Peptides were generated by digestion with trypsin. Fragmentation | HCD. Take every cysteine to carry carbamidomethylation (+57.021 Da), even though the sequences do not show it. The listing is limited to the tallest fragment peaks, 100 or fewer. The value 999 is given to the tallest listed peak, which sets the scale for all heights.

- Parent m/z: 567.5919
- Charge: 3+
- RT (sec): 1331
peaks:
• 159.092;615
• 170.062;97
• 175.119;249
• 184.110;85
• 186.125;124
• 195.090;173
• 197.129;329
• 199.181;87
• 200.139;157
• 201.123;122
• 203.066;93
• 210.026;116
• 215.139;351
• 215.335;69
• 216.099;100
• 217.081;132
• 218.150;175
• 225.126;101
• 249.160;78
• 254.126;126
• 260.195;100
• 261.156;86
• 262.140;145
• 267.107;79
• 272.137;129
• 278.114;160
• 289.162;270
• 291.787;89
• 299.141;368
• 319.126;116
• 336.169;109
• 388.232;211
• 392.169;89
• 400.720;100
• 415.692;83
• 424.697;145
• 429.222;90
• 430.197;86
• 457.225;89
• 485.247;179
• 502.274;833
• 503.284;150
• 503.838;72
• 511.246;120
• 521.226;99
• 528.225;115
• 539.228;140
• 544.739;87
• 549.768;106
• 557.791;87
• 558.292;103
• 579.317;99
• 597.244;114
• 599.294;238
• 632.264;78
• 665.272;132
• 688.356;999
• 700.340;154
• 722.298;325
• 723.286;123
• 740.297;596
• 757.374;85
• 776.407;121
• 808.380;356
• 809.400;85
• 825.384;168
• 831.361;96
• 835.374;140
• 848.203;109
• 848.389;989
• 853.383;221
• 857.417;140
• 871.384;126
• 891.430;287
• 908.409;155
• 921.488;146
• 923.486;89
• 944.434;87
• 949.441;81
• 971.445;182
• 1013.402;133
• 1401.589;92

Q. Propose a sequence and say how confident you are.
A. GHTNEGSGLCWNVNR [0.99]

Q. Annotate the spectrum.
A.
- imm W, 159.092
- y(1), 175.119
- b(2), 195.090
- internal TN, 216.099
- y(2)-NH3, 272.137
- y(2), 289.162
- y(5)-NH3^2, 336.169
- y(3), 388.232
- b(4)-H2O, 392.169
- y(6)^2, 424.697
- y(4)-NH3, 485.247
- y(4), 502.274
- b(5), 539.228
- b(7)-H2O, 665.272
- y(5), 688.356
- b(8)-H2O, 722.298
- b(8), 740.297
- a(9), 825.384
- y(6)-NH3, 831.361
- b(9)-H2O, 835.374
- y(6), 848.389
- b(9), 853.383
- y(7)-NH3, 944.434
- b(10), 1013.402

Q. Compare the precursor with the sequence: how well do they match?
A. +3.2 ppm, based on a calculated m/z of 567.5901.

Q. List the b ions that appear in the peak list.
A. b2, b5, b8, b9 and b10.

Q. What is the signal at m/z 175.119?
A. m/z 175.119: y(1), the last residue (R), charge 1+.

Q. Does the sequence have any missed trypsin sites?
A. Missed sites: 0.